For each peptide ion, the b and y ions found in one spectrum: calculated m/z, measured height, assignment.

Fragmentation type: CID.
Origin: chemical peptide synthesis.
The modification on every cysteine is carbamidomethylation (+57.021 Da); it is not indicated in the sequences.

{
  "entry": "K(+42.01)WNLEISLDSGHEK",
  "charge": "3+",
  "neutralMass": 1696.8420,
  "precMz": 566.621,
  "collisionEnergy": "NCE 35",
  "peaks": [[672.295,100,"y6+"],[557.268,66,"y5+"],[713.362,64,"b5+"],[872.411,55,"y8+"],[671.336,50,"y12++"],[436.709,30,"y8++"],[785.379,30,"y7+"],[557.772,27,"y10++"],[493.251,24,"y9++"],[357.192,23,"b2+"],[826.446,19,"b6+"],[584.319,18,"b4+"],[457.243,17,"b7++"],[764.376,16,"y13++"],[711.854,15,"b12++"],[393.193,14,"y7++"],[776.376,13,"b13++"],[913.478,12,"b7+"],[985.495,12,"y9+"],[336.651,11,"y6++"],[470.236,11,"y4+"],[614.314,10,"y11++"],[279.138,9,"y5++"],[413.214,8,"y3+"],[471.235,8,"b3+"],[276.155,5,"y2+"],[614.814,5,"b10++"],[513.785,3,"b8++"],[1114.537,3,"y10+"],[235.622,2,"y4++"],[643.325,2,"b11++"],[1141.589,2,"b9+"],[1228.621,2,"b10+"],[179.100,1,"b2++"],[207.111,1,"y3++"]]
}

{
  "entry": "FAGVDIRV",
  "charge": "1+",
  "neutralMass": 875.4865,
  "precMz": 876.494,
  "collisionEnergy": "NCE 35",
  "peaks": [[387.271,100,"y3+"],[759.415,25,"b7+"],[658.388,6,"y6+"],[729.425,5,"y7+"],[490.230,3,"b5+"],[502.298,3,"y4+"],[274.187,2,"y2+"],[603.314,2,"b6+"],[601.367,1,"y5+"]]
}

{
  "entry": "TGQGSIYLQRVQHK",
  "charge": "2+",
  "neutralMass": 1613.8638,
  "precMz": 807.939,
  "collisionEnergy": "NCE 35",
  "peaks": [[734.886,100,"b13++"],[1331.707,84,"b12+"],[1071.606,63,"y8+"],[1203.648,48,"b11+"],[667.400,34,"y5+"],[908.542,34,"y7+"],[795.458,24,"y6+"],[1104.580,22,"b10+"],[664.875,17,"y11++"],[1184.690,16,"y9+"],[284.172,10,"y2+"],[1468.766,10,"b13+"],[757.415,9,"y13++"],[511.299,8,"y4+"],[666.357,8,"b12++"],[412.230,6,"y3+"],[1328.743,6,"y11+"],[544.273,4,"b6+"],[592.849,4,"y9++"],[728.905,4,"y12++"],[344.156,3,"b4+"],[431.188,3,"b5+"],[536.307,3,"y8++"],[636.365,3,"y10++"],[287.135,2,"b3+"],[602.328,2,"b11++"],[820.420,2,"b8+"],[948.479,2,"b9+"],[1271.722,2,"y10+"]]
}

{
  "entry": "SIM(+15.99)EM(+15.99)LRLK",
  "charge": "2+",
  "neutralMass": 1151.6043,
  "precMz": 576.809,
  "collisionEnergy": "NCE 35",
  "peaks": [[477.201,100,"b4+"],[952.495,39,"y7+"],[416.298,35,"y3+"],[805.460,35,"y6+"],[1006.506,35,"b8+"],[893.422,32,"b7+"],[529.382,29,"y4+"],[676.417,29,"y5+"],[260.197,16,"y2+"],[447.215,13,"b7++"],[503.757,13,"b8++"],[533.293,13,"y8++"],[201.123,10,"b2+"],[348.159,6,"b3+"],[403.234,6,"y6++"],[624.237,6,"b5+"],[737.321,3,"b6+"]]
}

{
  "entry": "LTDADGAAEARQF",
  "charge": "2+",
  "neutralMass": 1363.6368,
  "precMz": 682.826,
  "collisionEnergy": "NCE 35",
  "peaks": [[721.363,100,"y6+"],[964.448,95,"y9+"],[521.283,81,"y4+"],[849.421,70,"y8+"],[650.326,66,"y5+"],[600.286,55,"b12++"],[450.246,44,"y3+"],[1071.506,37,"b11+"],[792.400,34,"y7+"],[1150.512,34,"y11+"],[626.284,32,"y12++"],[644.289,32,"b7+"],[516.230,31,"b5+"],[844.368,29,"b9+"],[1035.485,22,"y10+"],[575.760,21,"y11++"],[715.326,20,"b8+"],[915.405,20,"b10+"],[401.203,18,"b4+"],[330.166,12,"b3+"],[573.251,10,"b6+"],[294.145,8,"y2+"],[482.728,7,"y9++"],[518.246,6,"y10++"],[215.139,5,"b2+"],[536.257,5,"b11++"],[1251.560,2,"y12+"],[1199.565,1,"b12+"]]
}

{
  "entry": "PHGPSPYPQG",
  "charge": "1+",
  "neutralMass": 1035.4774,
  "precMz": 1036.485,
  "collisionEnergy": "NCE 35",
  "peaks": [[802.373,100,"y8+"],[736.341,71,"b7+"],[961.453,30,"b9+"],[561.267,29,"y5+"],[939.432,26,"y9+"],[745.352,19,"y7+"],[301.151,10,"y3+"],[476.225,6,"b5+"],[389.193,2,"b4+"],[464.214,2,"y4+"],[573.278,2,"b6+"],[648.299,2,"y6+"],[833.394,2,"b8+"]]
}

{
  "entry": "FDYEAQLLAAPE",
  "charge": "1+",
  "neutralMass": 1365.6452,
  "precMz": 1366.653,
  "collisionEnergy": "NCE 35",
  "peaks": [[1122.547,100,"b10+"],[1051.510,18,"b9+"],[1104.557,10,"y10+"],[980.472,6,"b8+"],[867.388,2,"b7+"],[1219.584,1,"y11+"]]
}

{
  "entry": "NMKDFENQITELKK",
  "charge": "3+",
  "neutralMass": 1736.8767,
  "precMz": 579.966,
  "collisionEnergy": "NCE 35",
  "peaks": [[560.758,100,"b9++"],[618.382,57,"y5+"],[551.809,56,"y9++"],[682.856,48,"y11++"],[731.466,41,"y6+"],[487.287,36,"y8++"],[504.216,32,"b8++"],[489.213,25,"b4+"],[517.334,24,"y4+"],[812.424,22,"y13++"],[440.187,18,"b7++"],[625.343,17,"y10++"],[374.186,14,"b3+"],[388.292,14,"y3+"],[675.803,13,"b11++"],[796.393,13,"b13++"],[1007.425,13,"b8+"],[732.345,12,"b12++"],[765.324,12,"b6+"],[636.281,10,"b5+"],[746.904,8,"y12++"],[859.525,6,"y7+"],[383.165,5,"b6++"],[879.367,5,"b7+"],[245.110,4,"b4++"],[275.208,4,"y2+"],[430.266,4,"y7++"],[187.596,3,"b3++"],[309.695,3,"y5++"],[366.237,3,"y6++"],[611.282,3,"b10++"],[973.568,3,"y8+"],[259.171,2,"y4++"],[1463.683,1,"b12+"]]
}

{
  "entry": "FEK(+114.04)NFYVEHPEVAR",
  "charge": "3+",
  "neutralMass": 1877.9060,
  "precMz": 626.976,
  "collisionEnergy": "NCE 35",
  "peaks": [[571.320,100,"y5+"],[801.905,65,"y12++"],[680.836,56,"y11++"],[550.280,35,"y9++"],[519.256,28,"b3+"],[708.379,24,"y6+"],[468.749,21,"y8++"],[354.693,19,"y6++"],[837.421,19,"y7+"],[277.118,13,"b2+"],[654.804,11,"b9++"],[866.426,10,"y13++"],[936.490,10,"y8+"],[286.164,8,"y5++"],[345.224,6,"y3+"],[419.214,5,"y7++"],[780.367,5,"b5+"],[943.431,5,"b6+"],[1099.553,5,"y9+"],[1171.542,5,"b8+"],[474.267,4,"y4+"],[246.156,3,"y2+"],[586.275,3,"b8++"],[767.852,3,"b11++"],[852.904,3,"b13++"],[1042.499,3,"b7+"],[521.753,2,"b7++"],[633.299,2,"b4+"],[817.386,2,"b12++"],[1246.621,2,"y10+"],[472.219,1,"b6++"],[1308.601,1,"b9+"]]
}

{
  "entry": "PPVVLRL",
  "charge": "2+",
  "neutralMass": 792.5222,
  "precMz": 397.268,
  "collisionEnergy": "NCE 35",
  "peaks": [[348.742,100,"y6++"],[696.477,33,"y6+"],[500.355,20,"y4+"],[599.424,17,"y5+"],[331.721,6,"b6++"],[401.287,4,"y3+"],[195.113,3,"b2+"],[294.181,3,"b3+"],[288.203,2,"y2+"],[506.334,1,"b5+"]]
}